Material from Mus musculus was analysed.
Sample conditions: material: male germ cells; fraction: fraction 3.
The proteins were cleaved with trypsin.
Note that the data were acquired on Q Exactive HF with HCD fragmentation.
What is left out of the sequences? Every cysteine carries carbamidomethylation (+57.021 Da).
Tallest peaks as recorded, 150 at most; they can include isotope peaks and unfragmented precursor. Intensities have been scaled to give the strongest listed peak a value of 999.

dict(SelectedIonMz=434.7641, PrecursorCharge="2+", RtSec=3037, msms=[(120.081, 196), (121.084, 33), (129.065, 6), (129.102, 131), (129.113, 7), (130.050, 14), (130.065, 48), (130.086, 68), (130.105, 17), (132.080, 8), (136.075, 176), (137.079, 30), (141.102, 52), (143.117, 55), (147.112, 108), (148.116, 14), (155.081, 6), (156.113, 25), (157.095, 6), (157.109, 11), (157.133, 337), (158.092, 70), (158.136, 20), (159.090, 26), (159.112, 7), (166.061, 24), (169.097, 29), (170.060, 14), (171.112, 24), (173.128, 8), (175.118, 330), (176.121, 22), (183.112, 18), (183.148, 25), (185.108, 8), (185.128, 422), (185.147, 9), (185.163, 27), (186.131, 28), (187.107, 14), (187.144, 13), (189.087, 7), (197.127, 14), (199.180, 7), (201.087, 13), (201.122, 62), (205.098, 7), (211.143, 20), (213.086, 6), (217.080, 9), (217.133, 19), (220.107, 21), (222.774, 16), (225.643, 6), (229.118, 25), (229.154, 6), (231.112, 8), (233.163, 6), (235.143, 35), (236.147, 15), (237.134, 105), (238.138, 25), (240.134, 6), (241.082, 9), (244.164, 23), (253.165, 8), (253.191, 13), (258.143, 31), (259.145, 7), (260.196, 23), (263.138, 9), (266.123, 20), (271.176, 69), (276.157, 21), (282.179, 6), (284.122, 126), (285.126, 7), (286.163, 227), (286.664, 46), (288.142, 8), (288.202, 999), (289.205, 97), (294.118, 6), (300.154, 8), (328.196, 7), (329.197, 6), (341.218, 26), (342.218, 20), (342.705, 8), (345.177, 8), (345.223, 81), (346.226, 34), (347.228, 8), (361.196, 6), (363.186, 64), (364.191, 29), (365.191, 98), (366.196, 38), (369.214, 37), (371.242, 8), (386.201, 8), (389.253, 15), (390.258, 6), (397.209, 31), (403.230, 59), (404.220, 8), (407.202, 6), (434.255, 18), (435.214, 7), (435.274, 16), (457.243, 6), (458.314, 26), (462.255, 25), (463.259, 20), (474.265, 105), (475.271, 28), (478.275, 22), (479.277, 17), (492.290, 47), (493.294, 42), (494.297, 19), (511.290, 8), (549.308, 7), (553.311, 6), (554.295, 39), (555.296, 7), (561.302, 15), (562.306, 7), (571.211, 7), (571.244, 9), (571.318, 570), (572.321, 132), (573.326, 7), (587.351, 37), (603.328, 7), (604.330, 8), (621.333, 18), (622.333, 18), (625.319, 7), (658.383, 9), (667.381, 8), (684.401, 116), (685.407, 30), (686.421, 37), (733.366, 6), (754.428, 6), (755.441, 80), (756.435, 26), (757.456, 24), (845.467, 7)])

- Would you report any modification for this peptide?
  None.

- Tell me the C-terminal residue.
  The residue is arginine (R).

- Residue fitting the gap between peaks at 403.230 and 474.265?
  gap=71.035; residue=alanine (A); residue mass=71.037

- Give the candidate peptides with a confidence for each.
    LALPADIR, very strong, 99%

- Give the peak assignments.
  y_2 at 288.202, y_5 at 571.318, b_2 at 185.128, a_2 at 157.133, y_1 at 175.118, y_5²⁺ at 286.163, y_5+i at 572.321, int(PAD) at 284.122, y_6 at 684.401, y_4 at 474.265, y_2+i at 289.205, y_7 at 755.441, y_1-NH3 at 158.092, y_2-NH3 at 271.176, int(DI-CO) at 201.122, y_3 at 403.230, int(PA-CO) at 141.102, y_5²⁺+i at 286.664, y_5-NH3 at 554.295, y_7-H2O²⁺ at 369.214, int(LPAD) at 397.209, y_6+i at 685.407, int(PA) at 169.097, y_4+i at 475.271, b_2+i at 186.131, int(LP-CO) at 183.148, int(DI) at 229.118, y_1+i at 176.121, a_2+i at 158.136, int(LP) at 211.143, y_1-H2O at 157.109, y_3-NH3 at 386.201, y_6²⁺ at 342.705, y_6-NH3 at 667.381, int(ADI) at 300.154, y_5+2i at 573.326, int(PAD)+i at 285.126, imm R at 129.113, y_5-NH3+i at 555.296, int(ALP) at 282.179, y_5-H2O at 553.311, y_4-NH3 at 457.243
Further peaks fit a co-eluting peptide: KFLDGIYVSEK/3 at m/z 433.57, with y_1 at 147.112, y_2 at 276.157, y_3 at 363.186, b_3 at 389.253, y_4 at 462.255, b_5 at 561.302, y_5 at 625.319